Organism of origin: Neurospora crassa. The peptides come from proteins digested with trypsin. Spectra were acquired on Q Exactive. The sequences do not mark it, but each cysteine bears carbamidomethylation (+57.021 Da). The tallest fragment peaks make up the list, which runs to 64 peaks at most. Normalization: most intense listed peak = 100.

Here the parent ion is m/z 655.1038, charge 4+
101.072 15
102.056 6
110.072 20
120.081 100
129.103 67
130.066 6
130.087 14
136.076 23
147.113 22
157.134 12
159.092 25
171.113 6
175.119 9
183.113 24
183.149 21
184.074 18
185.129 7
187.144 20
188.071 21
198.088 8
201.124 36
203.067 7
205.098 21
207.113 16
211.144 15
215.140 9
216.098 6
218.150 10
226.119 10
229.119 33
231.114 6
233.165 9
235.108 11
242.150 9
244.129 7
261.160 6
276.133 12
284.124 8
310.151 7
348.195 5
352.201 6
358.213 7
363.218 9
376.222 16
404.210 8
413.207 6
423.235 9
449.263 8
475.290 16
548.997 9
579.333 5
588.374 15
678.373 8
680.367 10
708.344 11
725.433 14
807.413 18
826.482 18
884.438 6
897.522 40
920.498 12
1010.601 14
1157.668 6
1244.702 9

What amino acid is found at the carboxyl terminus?
Residue: lysine (K).

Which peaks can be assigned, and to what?
147.113 (y1) | 218.150 (y2) | 376.222 (y4) | 475.290 (y5) | 588.374 (y6) | 725.433 (y7) | 363.218 (y7^2) | 826.482 (y8) | 897.522 (y9) | 449.263 (y9^2) | 1010.601 (y10) | 1157.668 (y11) | 579.333 (y11^2) | 1244.702 (y12) | 229.119 (b2) | 884.438 (b8) | 129.103 (y1-H2O) | 130.087 (y1-NH3) | 358.213 (y4-H2O) | 678.373 (y13-NH3^2) | 201.124 (a2) | 157.134 (internal-IA-CO) | 183.149 (internal-PI-CO) | 185.129 (internal-IA) | 187.144 (internal-TL-CO) | 198.088 (internal-QS-H2O) | 203.067 (internal-DS) | 207.113 (internal-SF-CO) | 211.144 (internal-PI) | 215.140 (internal-TL) | 216.098 (internal-QS) | 233.165 (internal-IF-CO) | 235.108 (internal-SF) | 242.150 (internal-LQ) | 244.129 (internal-DK) | 261.160 (internal-IF) | 310.151 (internal-ATH) | 348.195 (internal-SFI) | 352.201 (internal-THI) | 423.235 (internal-IATH) | 101.072 (imm(Q)) | 110.072 (imm(H)) | 120.081 (imm(F))

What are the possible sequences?
LDSDDKPIFTLQSFIATHIVSAAK
Est. probability: 0.99
Competing matches: none

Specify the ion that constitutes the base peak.
That's imm(F) at m/z 120.081, in other words the immonium ion of phenylalanine.

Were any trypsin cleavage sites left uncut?
Missed sites: 0.

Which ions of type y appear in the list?
y1, y2, y4, y5, y6, y7, y8, y9, y10, y11 and y12.